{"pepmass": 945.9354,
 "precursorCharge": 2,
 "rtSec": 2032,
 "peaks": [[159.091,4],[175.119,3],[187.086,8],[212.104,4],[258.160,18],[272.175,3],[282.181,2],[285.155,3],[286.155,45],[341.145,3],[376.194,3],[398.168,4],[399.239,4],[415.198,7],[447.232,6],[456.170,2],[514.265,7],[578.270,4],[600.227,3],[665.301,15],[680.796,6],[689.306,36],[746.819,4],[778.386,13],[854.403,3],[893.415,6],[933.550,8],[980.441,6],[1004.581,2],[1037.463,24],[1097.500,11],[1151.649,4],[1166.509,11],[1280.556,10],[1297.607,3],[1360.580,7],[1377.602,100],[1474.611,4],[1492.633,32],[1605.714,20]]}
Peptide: VWLDPNEGSDISMANSR
Confidence in the match: very likely
Modified residues: none
Molecular formula: C79H123N23O29S
Calculated mass: 1889.8578 Da
Share of listed intensity explained: 90%
Bond coverage: 14 of 16
Source protein: Large ribosomal subunit protein eL19y (RPL19C, P49693)
Organism: Arabidopsis thaliana
Neutral mass: 1889.856 Da
Order taken from the database: V1-W2, N15-S16
Annotated peaks: 159.091 imm W, 175.119 y(1), 212.104 int(PN), 258.160 a(2), 286.155 b(2), 341.145 int(PNE), 376.194 y(3), 398.168 int(PNEG), 399.239 b(3), 415.198 int(WLD), 447.232 y(4), 456.170 int(DPNE), 514.265 b(4), 578.270 y(5), 600.227 int(PNEGSD), 665.301 y(6), 680.796 y(13)-NH3(2+), 689.306 y(13)(2+), 746.819 y(14)(2+), 778.386 y(7), 854.403 b(7), 893.415 y(8), 980.441 y(9), 1037.463 y(10), 1166.509 y(11), 1280.556 y(12), 1360.580 y(13)-NH3, 1377.602 y(13), 1474.611 y(14)-H2O, 1492.633 y(14), 1605.714 y(15)

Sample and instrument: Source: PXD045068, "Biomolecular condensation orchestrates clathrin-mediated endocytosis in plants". Species sampled: Arabidopsis thaliana. PSB-D Arabidopsis cell suspension cultures expressing AtEH1-linker-TurboID; biotinylated proteins streptavidin-enriched and digested; LC-MS/MS on Q Exactive; Mascot search; enrichment scored against unrelated-bait TurboID datasets. Conditions of this sample: strain: PSB-D; material: cell suspension culture. The proteins were cleaved with trypsin. Spectra were acquired on Q Exactive.